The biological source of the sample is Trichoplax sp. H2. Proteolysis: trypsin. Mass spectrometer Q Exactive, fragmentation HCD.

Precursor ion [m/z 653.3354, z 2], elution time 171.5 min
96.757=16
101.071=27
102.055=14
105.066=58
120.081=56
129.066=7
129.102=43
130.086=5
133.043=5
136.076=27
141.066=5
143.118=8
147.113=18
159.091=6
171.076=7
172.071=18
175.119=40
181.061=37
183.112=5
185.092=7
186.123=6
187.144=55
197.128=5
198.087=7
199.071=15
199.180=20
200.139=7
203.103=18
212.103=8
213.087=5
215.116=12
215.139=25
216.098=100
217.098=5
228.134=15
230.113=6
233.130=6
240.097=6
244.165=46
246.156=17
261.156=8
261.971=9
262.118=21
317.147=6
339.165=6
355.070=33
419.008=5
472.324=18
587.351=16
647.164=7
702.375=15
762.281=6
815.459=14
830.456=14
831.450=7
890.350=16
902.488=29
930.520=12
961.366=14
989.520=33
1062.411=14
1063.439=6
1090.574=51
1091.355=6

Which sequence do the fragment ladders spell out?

The precursor has m/z 653.3354 and charge 2+, which gives a neutral mass of 1304.656 Da.

y ions: C-terminus first, starting mass water plus a proton (19.018):
y1 175.119: +156.101 = R
y2 246.156: +71.037 = A
y4 472.324: +226.168 = perhaps L/I + L/I
y5 587.351: +115.027 = D
y6 702.375: +115.024 = D
y7 815.459: +113.084 = L/I
y8 902.488: +87.029 = S
y9 989.520: +87.032 = S
y10 1090.574: +101.054 = T
What is left from the last y ion to MH+: 215.09 = perhaps N + T, or Q + S (order unknown)

Starting from a proton (1.007), the b series reads from the N-terminus:
b2 216.098: +215.091 = perhaps N + T, or Q + S (order unknown)
b3 317.147: +101.049 = T

From these steps alone: [gap 215.091]TSSLDD[gap 226.168]AR. L = Leu or Ile.

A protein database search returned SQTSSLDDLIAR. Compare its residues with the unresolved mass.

215.091 Da is SQ, whose residues add up to 215.091.
226.168 Da is LI, whose residues add up to 226.168.
Its calculated mass is 1304.657 Da, and the precursor gives 1304.656.

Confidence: very high
Annotated peaks: 175.119 is y1; 246.156 is y2; 472.324 is y4; 587.351 is y5; 702.375 is y6; 815.459 is y7; 902.488 is y8; 989.520 is y9; 1090.574 is y10; 216.098 is b2; 317.147 is b3; 198.087 is b2-H2O; 199.071 is b2-NH3; 101.071 is immonium Q; 217.098 is b2 M+1